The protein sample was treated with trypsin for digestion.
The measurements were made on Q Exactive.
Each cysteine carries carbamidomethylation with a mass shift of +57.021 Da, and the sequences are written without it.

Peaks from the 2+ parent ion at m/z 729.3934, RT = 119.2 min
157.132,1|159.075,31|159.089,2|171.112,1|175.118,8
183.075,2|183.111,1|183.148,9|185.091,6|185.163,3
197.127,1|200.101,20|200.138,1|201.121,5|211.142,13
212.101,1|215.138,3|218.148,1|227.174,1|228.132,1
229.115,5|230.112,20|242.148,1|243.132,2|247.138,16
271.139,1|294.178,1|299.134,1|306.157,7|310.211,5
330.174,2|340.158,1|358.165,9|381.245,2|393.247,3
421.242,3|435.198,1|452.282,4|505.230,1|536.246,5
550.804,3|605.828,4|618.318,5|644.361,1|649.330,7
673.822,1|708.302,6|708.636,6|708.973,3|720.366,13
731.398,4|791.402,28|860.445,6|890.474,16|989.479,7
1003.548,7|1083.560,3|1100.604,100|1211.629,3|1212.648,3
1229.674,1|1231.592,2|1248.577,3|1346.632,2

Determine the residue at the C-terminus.
R, arginine.

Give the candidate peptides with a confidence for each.
SAAQPLVAAITEMR, 0.99

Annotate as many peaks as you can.
b2 159.08; int VA 171.11; y1 175.12; int PL-CO 183.15; int IT-H2O 197.13; int AQ 200.10; int PL 211.14; b3-H2O 212.10; int IT 215.14; b3 230.11; int VAA 242.15; int AAQ 271.14; y2 306.16; int PLV 310.21; b4-H2O 340.16; int PLVA 381.25; y3 435.20; int PLVAA 452.28; y4 536.25; y10++ 550.80; y11-H2O++ 605.83; y5 649.33; y6 720.37; y7 791.40; y8 890.47; y9 1003.55; y10 1100.60; y11-NH3 1211.63

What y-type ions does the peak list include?
y1, y2, y3, y4, y5, y6, y7, y8, y9 and y10.

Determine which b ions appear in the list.
b2 and b3.

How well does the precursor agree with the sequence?
The expected m/z is 729.3927, making the error +1.0 ppm.